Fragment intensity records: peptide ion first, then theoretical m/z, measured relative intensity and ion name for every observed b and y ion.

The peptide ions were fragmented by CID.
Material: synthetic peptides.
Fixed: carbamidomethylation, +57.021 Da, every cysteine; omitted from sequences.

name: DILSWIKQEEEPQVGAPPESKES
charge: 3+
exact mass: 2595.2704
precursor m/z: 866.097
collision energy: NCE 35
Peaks
338.661 : 1 (y6++)
342.202 : 2 (b3+)
363.187 : 1 (y3+)
387.187 : 6 (y7++)
422.706 : 1 (y8++)
429.234 : 1 (b4+)
450.219 : 4 (y4+)
451.217 : 1 (y9++)
500.751 : 2 (y10++)
557.301 : 1 (b9++)
579.262 : 1 (y5+)
613.307 : 35 (y12++)
615.314 : 2 (b5+)
621.822 : 1 (b10++)
676.315 : 4 (y6+)
677.828 : 6 (y13++)
686.343 : 6 (b11++)
728.398 : 8 (b6+)
734.870 : 2 (b12++)
742.349 : 7 (y14++)
773.368 : 98 (y7+)
798.899 : 12 (b13++)
806.870 : 2 (y15++)
844.405 : 9 (y8+)
848.433 : 47 (b14++)
856.493 : 6 (b7+)
876.944 : 9 (b15++)
901.426 : 30 (y9+)
912.462 : 100 (b16++)
934.947 : 13 (y17++)
960.989 : 2 (b17++)
984.551 : 3 (b8+)
991.489 : 15 (y18++)
1000.495 : 6 (y10+)
1009.515 : 1 (b18++)
1074.036 : 8 (b19++)
1084.529 : 9 (y19++)
1113.594 : 4 (b9+)
1117.552 : 4 (b20++)
1128.045 : 19 (y20++)
1128.553 : 19 (y11+)
1181.600 : 9 (b21++)
1184.587 : 10 (y21++)
1225.606 : 8 (y12+)
1242.636 : 6 (b10+)
1246.121 : 2 (b22++)
1354.649 : 2 (y13+)
1371.679 : 22 (b11+)
1468.732 : 1 (b12+)
1483.691 : 1 (y14+)
1596.790 : 1 (b13+)
1612.734 : 1 (y15+)
1695.859 : 1 (b14+)
1740.792 : 1 (y16+)
1752.880 : 1 (b15+)
1823.917 : 2 (b16+)

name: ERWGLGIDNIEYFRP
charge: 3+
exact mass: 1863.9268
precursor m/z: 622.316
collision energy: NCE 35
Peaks
210.124 : 1 (y3++)
265.130 : 1 (b4++)
272.172 : 7 (y2+)
286.151 : 2 (b2+)
291.655 : 1 (y4++)
350.182 : 1 (b6++)
356.177 : 1 (y5++)
406.724 : 3 (b7++)
412.719 : 3 (y6++)
419.240 : 15 (y3+)
464.238 : 3 (b8++)
469.740 : 3 (y7++)
472.230 : 2 (b3+)
521.259 : 9 (b9++)
527.254 : 2 (y8++)
529.252 : 2 (b4+)
577.801 : 55 (b10++)
582.303 : 34 (y4+)
612.306 : 1 (y10++)
642.323 : 25 (b11++)
642.336 : 25 (b5+)
668.848 : 1 (y11++)
697.359 : 1 (y12++)
699.357 : 3 (b6+)
711.346 : 74 (y5+)
723.854 : 16 (b12++)
790.399 : 2 (y13++)
797.388 : 13 (b13++)
812.441 : 7 (b7+)
824.430 : 5 (y6+)
868.449 : 2 (y14++)
875.439 : 100 (b14++)
927.468 : 4 (b8+)
938.473 : 4 (y7+)
1041.511 : 7 (b9+)
1053.500 : 3 (y8+)
1154.595 : 2 (b10+)
1166.584 : 1 (y9+)
1223.605 : 1 (y10+)
1283.638 : 1 (b11+)
1393.711 : 1 (y12+)
1446.701 : 1 (b12+)

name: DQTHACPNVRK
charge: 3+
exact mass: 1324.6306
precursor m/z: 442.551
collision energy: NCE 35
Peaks
147.113 : 1 (y1+)
244.093 : 17 (b2+)
258.666 : 1 (y4++)
277.122 : 1 (b5++)
303.214 : 3 (y2+)
307.193 : 9 (y5++)
345.140 : 4 (b3+)
357.137 : 3 (b6++)
387.208 : 4 (y6++)
402.282 : 4 (y3+)
405.664 : 2 (b7++)
422.727 : 7 (y7++)
482.199 : 3 (b4+)
491.256 : 18 (y8++)
512.219 : 1 (b9++)
541.780 : 100 (y9++)
553.237 : 2 (b5+)
590.270 : 6 (b10++)
605.809 : 1 (y10++)
613.378 : 11 (y5+)
713.267 : 5 (b6+)
773.409 : 2 (y6+)
844.446 : 1 (y7+)
981.505 : 1 (y8+)

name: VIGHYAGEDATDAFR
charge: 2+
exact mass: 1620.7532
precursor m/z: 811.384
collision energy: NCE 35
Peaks
270.181 : 1 (b3+)
322.187 : 2 (y2+)
393.224 : 22 (y3+)
398.185 : 1 (y7++)
407.240 : 18 (b4+)
414.206 : 1 (b8++)
491.217 : 1 (y9++)
507.238 : 1 (b10++)
508.251 : 5 (y4+)
526.736 : 1 (y10++)
557.762 : 1 (b11++)
570.303 : 37 (b5+)
608.267 : 1 (y11++)
609.299 : 7 (y5+)
615.275 : 3 (b12++)
641.341 : 32 (b6+)
650.794 : 1 (b13++)
676.797 : 36 (y12++)
680.336 : 31 (y6+)
698.362 : 7 (b7+)
705.308 : 84 (y13++)
724.328 : 1 (b14++)
761.850 : 16 (y14++)
795.363 : 22 (y7+)
827.405 : 8 (b8+)
924.406 : 11 (y8+)
942.432 : 18 (b9+)
981.427 : 71 (y9+)
1013.469 : 5 (b10+)
1052.464 : 100 (y10+)
1114.516 : 3 (b11+)
1215.528 : 72 (y11+)
1229.543 : 17 (b12+)
1300.580 : 2 (b13+)
1352.587 : 1 (y12+)
1409.608 : 7 (y13+)
1447.649 : 3 (b14+)

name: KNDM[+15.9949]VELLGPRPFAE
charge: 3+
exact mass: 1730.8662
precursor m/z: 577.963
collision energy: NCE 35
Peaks
219.098 : 2 (y2+)
243.145 : 1 (b2+)
253.107 : 1 (b4++)
302.642 : 1 (b5++)
310.164 : 1 (y5++)
358.172 : 1 (b3+)
358.690 : 17 (y6++)
366.166 : 1 (y3+)
367.163 : 1 (b6++)
387.201 : 11 (y7++)
423.705 : 6 (b7++)
443.743 : 9 (y8++)
463.219 : 10 (y4+)
480.247 : 28 (b8++)
500.285 : 19 (y9++)
505.208 : 2 (b4+)
508.758 : 62 (b9++)
557.284 : 2 (b10++)
564.806 : 1 (y10++)
604.276 : 1 (b5+)
614.340 : 1 (y11++)
619.320 : 1 (y5+)
635.335 : 26 (b11++)
683.861 : 1 (b12++)
687.858 : 1 (y12++)
716.373 : 76 (y6+)
733.319 : 4 (b6+)
745.371 : 1 (y13++)
757.395 : 22 (b13++)
773.394 : 51 (y7+)
792.914 : 100 (b14++)
802.393 : 1 (y14++)
846.403 : 14 (b7+)
886.478 : 3 (y8+)
959.487 : 6 (b8+)
999.562 : 1 (y9+)
1016.508 : 6 (b9+)
1128.605 : 1 (y10+)

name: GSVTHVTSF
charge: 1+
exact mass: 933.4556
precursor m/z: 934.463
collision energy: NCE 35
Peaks
345.177 : 1 (b4+)
482.236 : 18 (b5+)
581.304 : 100 (b6+)
590.293 : 11 (y5+)
682.352 : 39 (b7+)
691.341 : 12 (y6+)
769.384 : 46 (b8+)
790.409 : 3 (y7+)

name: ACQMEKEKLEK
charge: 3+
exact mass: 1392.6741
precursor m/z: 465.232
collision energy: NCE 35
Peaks
147.113 : 4 (y1+)
195.123 : 1 (y3++)
232.075 : 19 (b2+)
259.171 : 2 (y4++)
276.155 : 2 (y2+)
323.692 : 1 (y5++)
360.134 : 4 (b3+)
374.659 : 1 (b6++)
387.740 : 20 (y6++)
389.239 : 9 (y3+)
439.181 : 1 (b7++)
452.261 : 4 (y7++)
491.174 : 3 (b4+)
503.228 : 3 (b8++)
517.334 : 1 (y4+)
517.781 : 37 (y8++)
559.770 : 8 (b9++)
581.810 : 100 (y9++)
620.217 : 5 (b5+)
624.292 : 33 (b10++)
646.377 : 8 (y5+)
661.826 : 67 (y10++)
748.312 : 1 (b6+)
774.472 : 3 (y6+)
877.354 : 3 (b7+)
903.515 : 2 (y7+)
1005.449 : 1 (b8+)
1034.555 : 1 (y8+)
1118.533 : 1 (b9+)
1162.614 : 1 (y9+)

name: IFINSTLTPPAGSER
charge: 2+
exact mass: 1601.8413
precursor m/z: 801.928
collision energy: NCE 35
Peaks
261.160 : 1 (b2+)
304.162 : 1 (y2+)
374.244 : 1 (b3+)
391.194 : 1 (y3+)
448.215 : 4 (y4+)
488.287 : 1 (b4+)
519.252 : 1 (y5+)
558.288 : 1 (y11++)
575.319 : 1 (b5+)
615.310 : 1 (y12++)
616.305 : 2 (y6+)
671.852 : 3 (y13++)
676.366 : 5 (b6+)
713.358 : 100 (y7+)
745.386 : 1 (y14++)
789.451 : 9 (b7+)
814.405 : 30 (y8+)
890.498 : 19 (b8+)
927.489 : 9 (y9+)
987.551 : 1 (b9+)
1028.537 : 4 (y10+)
1084.604 : 1 (b10+)
1115.569 : 3 (y11+)
1155.641 : 2 (b11+)
1212.662 : 1 (b12+)
1229.612 : 3 (y12+)
1299.694 : 1 (b13+)
1342.696 : 1 (y13+)
1428.737 : 1 (b14+)

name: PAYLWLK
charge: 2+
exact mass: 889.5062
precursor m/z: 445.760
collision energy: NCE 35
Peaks
147.113 : 8 (y1+)
169.097 : 22 (b2+)
260.197 : 7 (y2+)
280.184 : 1 (y4++)
332.160 : 17 (b3+)
361.715 : 2 (y5++)
397.234 : 1 (y6++)
559.360 : 20 (y4+)
631.324 : 14 (b5+)
722.424 : 100 (y5+)
744.408 : 15 (b6+)
793.461 : 38 (y6+)